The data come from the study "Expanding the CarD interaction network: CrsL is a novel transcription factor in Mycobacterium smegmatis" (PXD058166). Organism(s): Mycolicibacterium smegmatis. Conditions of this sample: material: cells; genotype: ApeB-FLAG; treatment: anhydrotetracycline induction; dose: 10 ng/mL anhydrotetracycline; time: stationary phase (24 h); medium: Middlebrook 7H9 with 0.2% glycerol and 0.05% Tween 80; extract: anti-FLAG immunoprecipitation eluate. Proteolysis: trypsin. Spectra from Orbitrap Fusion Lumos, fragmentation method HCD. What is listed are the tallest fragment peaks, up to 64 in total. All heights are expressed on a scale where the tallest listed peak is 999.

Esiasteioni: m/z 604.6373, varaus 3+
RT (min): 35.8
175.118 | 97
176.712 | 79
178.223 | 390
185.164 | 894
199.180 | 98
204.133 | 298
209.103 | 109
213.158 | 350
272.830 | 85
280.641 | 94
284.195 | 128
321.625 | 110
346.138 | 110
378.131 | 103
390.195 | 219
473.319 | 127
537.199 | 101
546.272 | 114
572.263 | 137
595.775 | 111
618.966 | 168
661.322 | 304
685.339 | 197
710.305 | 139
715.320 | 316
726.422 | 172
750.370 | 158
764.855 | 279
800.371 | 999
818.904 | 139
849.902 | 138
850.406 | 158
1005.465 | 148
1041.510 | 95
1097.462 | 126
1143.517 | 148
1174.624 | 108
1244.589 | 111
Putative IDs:
1. IVAVDATHDGMQALADGK [0.90]
Formula: C76H126N22O27S | Theoretical neutral mass: 1810.8883 Da | Error: +0.9 ppm | Intensity explained: 54% | Backbone bonds with an ion: 7 of 17 | Stretches of unproven order: D5-H8, D9-L14, A15-D16, G17-K18
Matched peaks: y2 204.133, y4 390.195, y10 1005.465, y14++ 715.320, y15++ 764.855, y16++ 800.371, y17++ 849.902, b2 213.158, b3 284.195, y7-NH3 685.339, a2 185.164, y17++ isotope 850.406